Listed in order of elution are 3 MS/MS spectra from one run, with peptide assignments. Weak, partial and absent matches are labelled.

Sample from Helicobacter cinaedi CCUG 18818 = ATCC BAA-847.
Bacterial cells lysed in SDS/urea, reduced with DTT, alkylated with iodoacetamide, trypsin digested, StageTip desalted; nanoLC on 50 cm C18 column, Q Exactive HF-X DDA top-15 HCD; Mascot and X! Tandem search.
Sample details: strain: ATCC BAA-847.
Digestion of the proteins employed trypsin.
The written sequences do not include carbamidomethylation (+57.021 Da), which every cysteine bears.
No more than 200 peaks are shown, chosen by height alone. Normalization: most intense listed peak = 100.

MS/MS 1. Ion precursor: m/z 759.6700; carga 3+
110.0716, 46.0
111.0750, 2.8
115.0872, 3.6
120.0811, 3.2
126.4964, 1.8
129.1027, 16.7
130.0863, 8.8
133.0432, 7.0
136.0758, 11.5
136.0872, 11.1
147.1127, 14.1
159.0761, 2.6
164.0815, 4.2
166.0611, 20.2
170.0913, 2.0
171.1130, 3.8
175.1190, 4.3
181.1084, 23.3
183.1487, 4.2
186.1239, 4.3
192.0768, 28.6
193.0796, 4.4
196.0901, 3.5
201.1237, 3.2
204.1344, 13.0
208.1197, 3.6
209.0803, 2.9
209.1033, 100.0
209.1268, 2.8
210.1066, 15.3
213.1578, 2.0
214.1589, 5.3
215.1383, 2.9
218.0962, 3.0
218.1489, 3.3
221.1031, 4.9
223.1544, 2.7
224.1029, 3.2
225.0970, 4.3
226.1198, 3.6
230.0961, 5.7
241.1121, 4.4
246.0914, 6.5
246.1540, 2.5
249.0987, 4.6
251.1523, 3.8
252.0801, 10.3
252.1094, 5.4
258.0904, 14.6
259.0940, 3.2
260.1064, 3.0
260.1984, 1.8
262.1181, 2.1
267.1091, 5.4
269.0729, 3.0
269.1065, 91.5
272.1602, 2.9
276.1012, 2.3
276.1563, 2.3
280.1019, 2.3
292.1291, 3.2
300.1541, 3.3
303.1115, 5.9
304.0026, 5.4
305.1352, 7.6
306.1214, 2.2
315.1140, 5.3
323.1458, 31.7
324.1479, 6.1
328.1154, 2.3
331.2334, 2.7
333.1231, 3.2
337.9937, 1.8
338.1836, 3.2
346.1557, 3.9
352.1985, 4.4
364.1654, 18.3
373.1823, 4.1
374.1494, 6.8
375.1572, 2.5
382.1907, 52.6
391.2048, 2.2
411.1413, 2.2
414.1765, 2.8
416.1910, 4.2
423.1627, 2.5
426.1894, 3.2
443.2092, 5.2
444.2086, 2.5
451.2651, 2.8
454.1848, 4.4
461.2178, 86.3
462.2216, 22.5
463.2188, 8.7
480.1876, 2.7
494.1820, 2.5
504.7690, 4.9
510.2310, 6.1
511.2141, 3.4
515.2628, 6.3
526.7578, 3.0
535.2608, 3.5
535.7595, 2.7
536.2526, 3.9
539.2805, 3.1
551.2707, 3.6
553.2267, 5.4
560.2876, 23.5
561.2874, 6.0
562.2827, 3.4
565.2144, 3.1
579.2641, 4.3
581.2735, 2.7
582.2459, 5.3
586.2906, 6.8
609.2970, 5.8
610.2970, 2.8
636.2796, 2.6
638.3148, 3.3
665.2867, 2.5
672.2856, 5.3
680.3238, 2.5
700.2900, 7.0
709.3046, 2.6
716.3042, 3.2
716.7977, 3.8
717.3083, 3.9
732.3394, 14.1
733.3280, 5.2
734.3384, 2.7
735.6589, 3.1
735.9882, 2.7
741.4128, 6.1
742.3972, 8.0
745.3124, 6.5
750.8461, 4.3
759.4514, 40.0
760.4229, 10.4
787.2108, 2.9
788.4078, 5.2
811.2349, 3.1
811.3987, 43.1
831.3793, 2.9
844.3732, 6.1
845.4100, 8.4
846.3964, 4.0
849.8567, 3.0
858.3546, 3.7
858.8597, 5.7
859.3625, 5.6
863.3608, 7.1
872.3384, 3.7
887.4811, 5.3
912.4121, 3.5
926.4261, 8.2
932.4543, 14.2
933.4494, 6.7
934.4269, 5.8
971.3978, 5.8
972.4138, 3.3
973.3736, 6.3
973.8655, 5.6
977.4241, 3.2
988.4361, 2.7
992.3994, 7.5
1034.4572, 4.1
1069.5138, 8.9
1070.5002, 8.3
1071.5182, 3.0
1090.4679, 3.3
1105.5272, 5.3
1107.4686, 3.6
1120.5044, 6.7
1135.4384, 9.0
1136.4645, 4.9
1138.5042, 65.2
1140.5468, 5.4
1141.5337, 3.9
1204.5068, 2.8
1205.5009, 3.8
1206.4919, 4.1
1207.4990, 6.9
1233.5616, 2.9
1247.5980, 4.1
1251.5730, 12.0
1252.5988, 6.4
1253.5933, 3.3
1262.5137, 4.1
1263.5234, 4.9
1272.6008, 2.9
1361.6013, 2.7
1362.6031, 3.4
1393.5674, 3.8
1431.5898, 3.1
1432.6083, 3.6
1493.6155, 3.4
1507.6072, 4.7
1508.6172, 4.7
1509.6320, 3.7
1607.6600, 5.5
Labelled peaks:
| m/z | ion |
|---|---|
| 110.0716 | immonium H |
| 111.0750 | immonium H 13C |
| 129.1027 | y1-H2O+ |
| 130.0863 | y1-NH3+ |
| 133.0432 | immonium C(cam) |
| 136.0758 | immonium Y |
| 147.1127 | y1+ |
| 181.1084 | a2+ |
| 186.1239 | y2-H2O+ |
| 204.1344 | y2+ |
| 209.1033 | b2+ |
| 210.1066 | b2+ 13C |
| 260.1064 | int MGA |
| 292.1291 | int GAY |
| 303.1115 | int NMG |
| 305.1352 | b3-H2O+ |
| 306.1214 | b3-NH3+ |
| 315.1140 | int PCG |
| 323.1458 | b3+ |
| 324.1479 | b3+ 13C |
| 338.1836 | int HSI |
| 346.1557 | y3-H2O+ |
| 364.1654 | y3+ |
| 374.1494 | int NMGA |
| 414.1765 | b8-NH3++ |
| 426.1894 | a4+ |
| 443.2092 | y4-H2O+ |
| 444.2086 | y4-H2O+ 13C |
| 454.1848 | b4+ |
| 461.2178 | y4+ |
| 462.2216 | y4+ 13C |
| 494.1820 | b5-NH3+ |
| 511.2141 | b5+ |
| 535.2608 | y10++ |
| 535.7595 | y10++ 13C |
| 560.2876 | y5+ |
| 561.2874 | y5+ 13C |
| 565.2144 | b6-NH3+ |
| 582.2459 | b6+ |
| 672.2856 | b12++ |
| 716.3042 | y13++ |
| 732.3394 | y7+ |
| 745.3124 | b7+ |
| 844.3732 | b8+ |
| 845.4100 | y8+ |
| 849.8567 | b16-NH3++ |
| 858.3546 | b16++ |
| 858.8597 | b16++ 13C |
| 859.3625 | b16++ 13C2 |
| 932.4543 | y9+ |
| 933.4494 | y9+ 13C |
| 1069.5138 | y10+ |
| 1135.4384 | b10+ |
| 1140.5468 | y11+ |
| 1206.4919 | b11+ |
| 1207.4990 | b11+ 13C |
Match: AHNMGAYVCMAHSIGDVPCGK isolated at M+2
Estimated confidence: 0.99
Modifications: only the fixed ones | Molecular formula: C94H147N29O29S4 | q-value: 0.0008 | Residues whose order the peaks leave open: A1-H2, C9-M10, G15-D16

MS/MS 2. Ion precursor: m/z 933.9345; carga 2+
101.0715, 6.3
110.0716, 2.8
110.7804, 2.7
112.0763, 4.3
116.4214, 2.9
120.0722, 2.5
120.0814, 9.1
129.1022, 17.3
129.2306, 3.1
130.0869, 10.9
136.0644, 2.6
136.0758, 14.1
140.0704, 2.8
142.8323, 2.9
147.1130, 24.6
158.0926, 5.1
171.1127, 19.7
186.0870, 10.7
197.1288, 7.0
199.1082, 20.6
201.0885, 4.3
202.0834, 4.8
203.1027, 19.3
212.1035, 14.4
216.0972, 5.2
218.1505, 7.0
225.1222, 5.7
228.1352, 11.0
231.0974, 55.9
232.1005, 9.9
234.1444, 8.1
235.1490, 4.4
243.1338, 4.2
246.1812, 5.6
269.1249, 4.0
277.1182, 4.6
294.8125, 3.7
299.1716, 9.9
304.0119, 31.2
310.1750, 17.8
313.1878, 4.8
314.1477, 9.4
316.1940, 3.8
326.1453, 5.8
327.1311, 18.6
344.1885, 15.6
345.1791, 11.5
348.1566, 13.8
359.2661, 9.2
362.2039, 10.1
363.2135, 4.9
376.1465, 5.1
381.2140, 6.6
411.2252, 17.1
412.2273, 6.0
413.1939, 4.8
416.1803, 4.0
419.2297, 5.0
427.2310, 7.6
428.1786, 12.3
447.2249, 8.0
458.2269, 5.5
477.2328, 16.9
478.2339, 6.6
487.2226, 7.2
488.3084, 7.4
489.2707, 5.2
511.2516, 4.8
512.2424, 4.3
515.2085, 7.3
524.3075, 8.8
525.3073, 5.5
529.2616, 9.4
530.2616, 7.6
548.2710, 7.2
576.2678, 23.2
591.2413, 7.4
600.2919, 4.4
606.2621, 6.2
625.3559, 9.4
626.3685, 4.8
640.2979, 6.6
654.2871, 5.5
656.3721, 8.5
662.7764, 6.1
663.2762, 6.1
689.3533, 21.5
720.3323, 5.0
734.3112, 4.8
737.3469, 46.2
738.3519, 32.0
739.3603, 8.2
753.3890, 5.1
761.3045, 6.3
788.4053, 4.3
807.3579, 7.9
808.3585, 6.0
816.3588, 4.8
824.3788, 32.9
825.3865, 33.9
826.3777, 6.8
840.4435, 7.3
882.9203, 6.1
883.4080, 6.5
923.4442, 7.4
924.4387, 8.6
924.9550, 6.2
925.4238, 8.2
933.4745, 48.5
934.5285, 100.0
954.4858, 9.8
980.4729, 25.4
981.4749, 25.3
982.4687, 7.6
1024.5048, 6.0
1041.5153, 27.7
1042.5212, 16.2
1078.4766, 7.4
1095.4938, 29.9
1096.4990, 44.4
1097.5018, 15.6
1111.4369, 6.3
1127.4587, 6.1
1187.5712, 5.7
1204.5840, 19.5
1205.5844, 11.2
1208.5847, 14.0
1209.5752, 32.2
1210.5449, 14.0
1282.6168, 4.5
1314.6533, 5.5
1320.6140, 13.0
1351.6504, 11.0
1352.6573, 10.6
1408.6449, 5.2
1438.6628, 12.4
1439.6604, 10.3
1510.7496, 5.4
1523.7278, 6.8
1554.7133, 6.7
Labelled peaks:
| m/z | ion |
|---|---|
| 120.0814 | immonium F |
| 129.1022 | y1-H2O+ |
| 130.0869 | y1-NH3+ |
| 136.0758 | immonium Y |
| 147.1130 | y1+ |
| 171.1127 | a2+ |
| 199.1082 | b2+ |
| 310.1750 | y2+ |
| 327.1311 | int PNN(+0.98) |
| 411.2252 | y3+ |
| 412.2273 | y3+ 13C |
| 428.1786 | b4+ |
| 515.2085 | b5+ |
| 524.3075 | y4+ |
| 525.3073 | y4+ 13C |
| 625.3559 | y5+ |
| 825.3865 | y14-H2O++ |
| 840.4435 | y7+ |
| 882.9203 | y15++ |
| 924.4387 | precursor-H2O++ |
| 954.4858 | y8+ |
| 1024.5048 | y9-NH3+ |
| 1041.5153 | y9+ |
| 1042.5212 | y9+ 13C |
| 1127.4587 | b10+ |
| 1187.5712 | y10-NH3+ |
| 1204.5840 | y10+ |
| 1205.5844 | y10+ 13C |
| 1351.6504 | y11+ |
| 1352.6573 | y11+ 13C |
| 1438.6628 | y12+ |
| 1439.6604 | y12+ 13C |
Match: TPNN(+0.98)SFYSNTNTLTYK isolated at M+1
Estimated confidence: 0.50
Other contenders: TPN(+0.98)NSFYSNTNTLTYK isolated at M+1 (0.35)

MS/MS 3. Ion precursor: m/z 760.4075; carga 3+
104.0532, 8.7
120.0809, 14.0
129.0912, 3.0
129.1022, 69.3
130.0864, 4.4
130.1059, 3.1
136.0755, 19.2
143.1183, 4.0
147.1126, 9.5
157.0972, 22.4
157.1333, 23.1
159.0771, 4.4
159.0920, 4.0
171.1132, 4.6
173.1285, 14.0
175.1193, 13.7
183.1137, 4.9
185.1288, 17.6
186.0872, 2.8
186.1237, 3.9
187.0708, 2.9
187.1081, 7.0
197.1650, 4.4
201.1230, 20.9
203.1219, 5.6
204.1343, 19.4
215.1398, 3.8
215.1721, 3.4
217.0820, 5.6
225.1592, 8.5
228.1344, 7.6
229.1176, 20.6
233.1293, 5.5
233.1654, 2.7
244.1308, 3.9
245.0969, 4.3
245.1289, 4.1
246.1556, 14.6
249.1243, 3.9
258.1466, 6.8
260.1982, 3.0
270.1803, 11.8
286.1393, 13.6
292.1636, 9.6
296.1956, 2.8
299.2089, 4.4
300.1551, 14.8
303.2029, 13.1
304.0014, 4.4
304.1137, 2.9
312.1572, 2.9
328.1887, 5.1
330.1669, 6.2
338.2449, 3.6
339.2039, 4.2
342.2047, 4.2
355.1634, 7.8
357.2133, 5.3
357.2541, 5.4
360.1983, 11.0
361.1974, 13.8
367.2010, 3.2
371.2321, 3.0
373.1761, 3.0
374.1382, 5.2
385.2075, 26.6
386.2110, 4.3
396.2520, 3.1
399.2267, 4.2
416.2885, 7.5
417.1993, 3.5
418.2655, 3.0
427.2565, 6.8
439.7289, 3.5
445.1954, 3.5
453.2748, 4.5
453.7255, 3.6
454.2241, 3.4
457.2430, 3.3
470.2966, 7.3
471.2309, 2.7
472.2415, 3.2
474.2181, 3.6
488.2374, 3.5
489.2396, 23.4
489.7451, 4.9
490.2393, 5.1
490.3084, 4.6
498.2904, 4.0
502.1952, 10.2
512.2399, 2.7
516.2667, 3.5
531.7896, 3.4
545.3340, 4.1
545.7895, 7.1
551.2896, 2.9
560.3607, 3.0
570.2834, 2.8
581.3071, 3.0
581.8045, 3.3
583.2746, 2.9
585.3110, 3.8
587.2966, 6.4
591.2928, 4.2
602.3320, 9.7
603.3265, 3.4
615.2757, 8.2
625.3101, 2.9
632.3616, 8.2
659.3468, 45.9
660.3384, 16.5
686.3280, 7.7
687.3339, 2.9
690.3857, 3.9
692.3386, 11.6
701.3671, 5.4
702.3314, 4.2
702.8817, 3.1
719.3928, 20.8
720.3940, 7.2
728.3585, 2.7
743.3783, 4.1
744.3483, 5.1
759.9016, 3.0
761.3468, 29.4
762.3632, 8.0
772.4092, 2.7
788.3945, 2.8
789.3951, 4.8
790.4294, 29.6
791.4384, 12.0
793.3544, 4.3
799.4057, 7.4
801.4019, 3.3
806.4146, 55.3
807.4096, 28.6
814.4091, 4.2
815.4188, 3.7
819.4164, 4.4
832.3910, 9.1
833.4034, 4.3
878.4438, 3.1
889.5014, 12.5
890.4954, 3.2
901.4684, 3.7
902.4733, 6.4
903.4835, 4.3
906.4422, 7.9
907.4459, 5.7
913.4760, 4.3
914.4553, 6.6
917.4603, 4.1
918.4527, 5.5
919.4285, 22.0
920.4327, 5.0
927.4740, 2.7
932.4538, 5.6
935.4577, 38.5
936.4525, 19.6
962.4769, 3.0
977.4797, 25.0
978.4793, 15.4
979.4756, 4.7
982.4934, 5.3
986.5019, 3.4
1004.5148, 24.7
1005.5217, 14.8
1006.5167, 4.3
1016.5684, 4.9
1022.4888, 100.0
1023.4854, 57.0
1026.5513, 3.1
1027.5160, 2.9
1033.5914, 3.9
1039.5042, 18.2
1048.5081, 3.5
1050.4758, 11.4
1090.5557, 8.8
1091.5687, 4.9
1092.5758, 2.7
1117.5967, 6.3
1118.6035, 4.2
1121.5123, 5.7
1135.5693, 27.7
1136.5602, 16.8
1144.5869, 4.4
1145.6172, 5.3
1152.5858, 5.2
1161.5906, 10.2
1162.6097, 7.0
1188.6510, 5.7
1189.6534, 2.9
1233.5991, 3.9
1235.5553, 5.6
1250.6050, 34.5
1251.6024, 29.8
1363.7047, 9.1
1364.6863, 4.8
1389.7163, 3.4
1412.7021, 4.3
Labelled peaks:
| m/z | ion |
|---|---|
| 104.0532 | immonium M |
| 129.1022 | y1-H2O+ |
| 130.0864 | y1-NH3+ |
| 130.1059 | y1-H2O+ 13C |
| 136.0755 | immonium Y |
| 147.1126 | y1+ |
| 186.1237 | y2-H2O+ |
| 187.1081 | y2-NH3+ |
| 204.1343 | y2+ |
| 258.1466 | int VAS |
| 270.1803 | int LVG |
| 286.1393 | int DVA |
| 292.1636 | b2+ |
| 300.1551 | int ALD |
| 303.2029 | y3+ |
| 304.1137 | int SSE |
| 312.1572 | int SEL-H2O |
| 328.1887 | int LDV |
| 330.1669 | int SEL |
| 342.2047 | int ELV |
| 360.1983 | y7++ |
| 374.1382 | int PM(+15.99)E |
| 399.2267 | int ALDV |
| 416.2885 | y4+ |
| 417.1993 | int SSEL |
| 453.7255 | b7++ |
| 454.2241 | b7++ 13C |
| 489.2396 | b8++ |
| 489.7451 | b8++ 13C |
| 502.1952 | int PM(+15.99)EQ |
| 545.3340 | y5+ |
| 545.7895 | b9++ |
| 581.3071 | b10++ |
| 581.8045 | b10++ 13C |
| 615.2757 | int PM(+15.99)EQI |
| 632.3616 | y6+ |
| 719.3928 | y7+ |
| 720.3940 | y7+ 13C |
| 772.4092 | y8-H2O+ |
| 790.4294 | y8+ |
| 791.4384 | y8+ 13C |
| 793.3544 | b6+ |
| 878.4438 | a7+ |
| 889.5014 | y9+ |
| 906.4422 | b7+ |
| 907.4459 | b7+ 13C |
| 913.4760 | b8-CH4SO+ |
| 977.4797 | b8+ |
| 978.4793 | b8+ 13C |
| 979.4756 | b8+ 13C2 |
| 986.5019 | y10-H2O+ |
| 1004.5148 | y10+ |
| 1005.5217 | y10+ 13C |
| 1006.5167 | y10+ 13C2 |
| 1090.5557 | b9+ |
| 1091.5687 | b9+ 13C |
| 1092.5758 | b9+ 13C2 |
| 1117.5967 | y11+ |
| 1118.6035 | y11+ 13C |
| 1144.5869 | b10-NH3+ |
| 1161.5906 | b10+ |
| 1188.6510 | y12+ |
| 1189.6534 | y12+ 13C |
| 1389.7163 | b12+ |
Match: YKPM(+15.99)EQIAIALDVASSELVGK isolated at M+1
Estimated confidence: 0.99
Modifications: oxidation on M4 | Molecular formula: C101H168N24O33S | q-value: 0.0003 | Residues whose order the peaks leave open: Y1-K2, P3-Q6